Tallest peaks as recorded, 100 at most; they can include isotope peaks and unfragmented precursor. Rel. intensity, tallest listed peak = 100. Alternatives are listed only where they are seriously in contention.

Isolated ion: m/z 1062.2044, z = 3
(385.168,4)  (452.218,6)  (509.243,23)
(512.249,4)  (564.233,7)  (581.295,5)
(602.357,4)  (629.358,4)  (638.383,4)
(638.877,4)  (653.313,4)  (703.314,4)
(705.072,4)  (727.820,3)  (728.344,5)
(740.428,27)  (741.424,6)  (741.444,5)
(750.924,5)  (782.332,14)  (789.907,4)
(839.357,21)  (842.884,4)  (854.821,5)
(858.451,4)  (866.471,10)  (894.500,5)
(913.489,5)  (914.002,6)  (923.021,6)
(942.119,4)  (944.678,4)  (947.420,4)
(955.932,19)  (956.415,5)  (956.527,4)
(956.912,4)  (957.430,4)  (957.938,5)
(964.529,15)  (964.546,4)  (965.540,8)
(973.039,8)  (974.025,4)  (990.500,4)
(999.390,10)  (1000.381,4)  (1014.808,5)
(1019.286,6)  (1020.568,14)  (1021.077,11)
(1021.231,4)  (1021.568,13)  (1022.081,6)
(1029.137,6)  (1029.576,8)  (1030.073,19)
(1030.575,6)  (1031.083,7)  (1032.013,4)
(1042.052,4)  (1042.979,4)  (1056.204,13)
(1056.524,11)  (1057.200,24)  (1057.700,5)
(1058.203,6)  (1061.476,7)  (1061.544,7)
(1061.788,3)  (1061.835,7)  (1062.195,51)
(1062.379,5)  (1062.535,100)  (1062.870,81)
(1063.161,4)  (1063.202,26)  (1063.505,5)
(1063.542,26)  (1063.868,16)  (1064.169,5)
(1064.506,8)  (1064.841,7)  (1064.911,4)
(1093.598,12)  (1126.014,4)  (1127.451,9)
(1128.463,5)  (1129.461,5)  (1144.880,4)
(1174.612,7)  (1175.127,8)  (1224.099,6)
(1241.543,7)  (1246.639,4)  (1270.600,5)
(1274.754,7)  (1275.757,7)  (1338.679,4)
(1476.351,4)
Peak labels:
y3 452.22
y4 509.24
y7 782.33
y8 839.36
y9 999.39
y10 1127.45
y10++ 564.23
y15++ 842.88
y17++ 955.93
b7 740.43
b9 894.50
b12++ 602.36
b13 1274.75
b15++ 750.92
b19++ 973.04
b20++ 1029.58
b21++ 1093.60
b26++ 1338.68
y17-NH3++ 947.42
b13-NH3++ 629.36
b18-H2O++ 913.49
b18-NH3++ 914.00
b19-NH3++ 964.53
b20-H2O++ 1020.57
p-H2O+++ 1056.20
p-NH3+++ 1056.52
p+++ 1062.20
b20-H2O++ iso1 1021.08
p+++ iso1 1062.54
p+++ iso2 1062.87
p+++ iso3 1063.20
y10 iso1 1128.46
y10 iso2 1129.46
b13 iso1 1275.76
Interpretation: KPSLSVQPGPIVAPEETLTLQC[+57.0215]GSDAGYNR
Confidence in the match: fairly confident, 90%
Other candidates: none
Mods: carbamidomethylation on C22
Formula: C137H222N38O47S
Precursor mass error: +1.4 ppm
Bond coverage: 12 of 29
Protein match: Leukocyte immunoglobulin-like receptor subfamily B member 1 (LILRB1, Q8NHL6)
Position in protein: 225-254
Organism: Homo sapiens
Neutral mass: 3183.591 Da

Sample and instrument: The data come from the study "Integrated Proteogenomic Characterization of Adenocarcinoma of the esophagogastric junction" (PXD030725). The biological material was derived from Homo sapiens. Conditions of this sample: material: esophagogastric junction tissue. Protease for the digest: trypsin. Instrument | autoflex.